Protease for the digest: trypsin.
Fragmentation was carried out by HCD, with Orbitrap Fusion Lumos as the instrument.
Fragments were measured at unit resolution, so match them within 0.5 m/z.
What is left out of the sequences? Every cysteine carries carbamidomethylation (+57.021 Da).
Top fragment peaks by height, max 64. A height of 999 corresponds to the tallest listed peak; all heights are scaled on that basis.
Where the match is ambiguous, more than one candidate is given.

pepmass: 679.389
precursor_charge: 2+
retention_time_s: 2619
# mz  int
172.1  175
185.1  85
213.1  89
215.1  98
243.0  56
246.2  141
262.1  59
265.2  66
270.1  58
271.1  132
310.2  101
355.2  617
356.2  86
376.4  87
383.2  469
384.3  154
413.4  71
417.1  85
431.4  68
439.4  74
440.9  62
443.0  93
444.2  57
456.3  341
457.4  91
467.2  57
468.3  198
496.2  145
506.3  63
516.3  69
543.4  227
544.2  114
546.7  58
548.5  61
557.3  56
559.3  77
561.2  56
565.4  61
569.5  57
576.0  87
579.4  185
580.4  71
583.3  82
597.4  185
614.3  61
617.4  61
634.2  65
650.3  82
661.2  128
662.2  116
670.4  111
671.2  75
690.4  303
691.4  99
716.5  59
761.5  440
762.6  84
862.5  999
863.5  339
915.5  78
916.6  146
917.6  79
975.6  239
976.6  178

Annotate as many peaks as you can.
a2 = 185.1, b2 = 213.1, y2 = 246.2, b3 = 270.1, a4 = 355.2, b4 = 383.2, b4 M+1 = 384.3, y4-NH3 = 439.4, y4 = 456.3, y4 M+1 = 457.4, a5 = 468.3, b5 = 496.2, y5 = 543.4, b6-H2O = 579.4, b6 = 597.4, b7-H2O = 650.3, precursor-H2O^2 = 670.4, y6 = 690.4, y6 M+1 = 691.4, y7 = 761.5, y7 M+1 = 762.6, y8 = 862.5, y8 M+1 = 863.5, y9 = 975.6, y9 M+1 = 976.6

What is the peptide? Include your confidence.
(pyro)-QTGLITAFSPIVK
Confidence in the match: 0.99
Could also be: nothing close

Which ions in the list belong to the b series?
b2, b3, b4, b5 and b6.

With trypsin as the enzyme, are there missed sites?
There are none.

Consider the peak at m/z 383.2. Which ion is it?
That's b4 at m/z 383.2, in other words the first 4 residues (QTGL), charge 1+.